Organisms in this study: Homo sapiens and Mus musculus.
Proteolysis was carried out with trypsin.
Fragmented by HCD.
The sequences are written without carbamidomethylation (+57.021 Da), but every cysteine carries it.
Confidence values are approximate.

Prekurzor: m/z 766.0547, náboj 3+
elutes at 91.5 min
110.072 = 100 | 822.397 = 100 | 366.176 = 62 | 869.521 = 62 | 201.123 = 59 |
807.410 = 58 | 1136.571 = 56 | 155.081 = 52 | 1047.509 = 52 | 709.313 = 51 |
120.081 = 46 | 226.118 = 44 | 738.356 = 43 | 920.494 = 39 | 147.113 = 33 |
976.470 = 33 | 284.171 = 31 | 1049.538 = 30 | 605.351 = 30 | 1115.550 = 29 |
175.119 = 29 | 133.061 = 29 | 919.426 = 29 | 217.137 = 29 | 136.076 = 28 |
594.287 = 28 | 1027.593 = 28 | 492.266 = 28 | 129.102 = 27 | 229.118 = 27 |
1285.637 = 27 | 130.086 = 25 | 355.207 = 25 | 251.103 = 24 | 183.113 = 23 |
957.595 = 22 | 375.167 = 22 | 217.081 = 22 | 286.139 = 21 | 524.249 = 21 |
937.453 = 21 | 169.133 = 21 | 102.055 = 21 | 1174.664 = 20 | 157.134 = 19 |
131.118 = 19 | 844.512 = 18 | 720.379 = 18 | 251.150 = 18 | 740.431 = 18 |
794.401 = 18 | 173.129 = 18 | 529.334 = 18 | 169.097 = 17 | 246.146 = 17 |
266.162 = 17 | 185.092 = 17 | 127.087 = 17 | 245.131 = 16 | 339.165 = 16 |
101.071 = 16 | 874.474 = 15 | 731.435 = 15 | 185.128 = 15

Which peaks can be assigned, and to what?
m/z 147.11: y1 +K
m/z 284.17: y2 +H
m/z 355.21: y3 +A
m/z 492.27: y4 +H
m/z 605.35: y5 +L
m/z 720.38: y6 +D
m/z 807.41: y7 +S
m/z 920.49: y8 +L
m/z 1049.54: y9 +E
m/z 1136.57: y10 +S
m/z 229.12: b2 +VE
m/z 366.18: b3 +H
m/z 594.29: b5 +LD
m/z 709.31: b6 +D
m/z 822.40: b7 +L
m/z 976.47: b9 +PG
m/z 1047.51: b10 +A
m/z 129.10: y1-H2O
m/z 130.09: y1-NH3
m/z 266.16: y2-H2O
m/z 201.12: a2
m/z 794.40: a7
m/z 127.09: int(PG-CO)
m/z 155.08: int(PG)
m/z 157.13: int(AL-CO)
m/z 185.13: int(AL)
m/z 217.08: int(SE)
m/z 226.12: int(PGA)
m/z 251.15: int(HL)
m/z 102.06: E immonium
m/z 110.07: H immonium

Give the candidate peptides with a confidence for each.
VEHLDDLPGALSELSDLHAHK
Confidence: near certain, 99%
Not ruled out: nothing close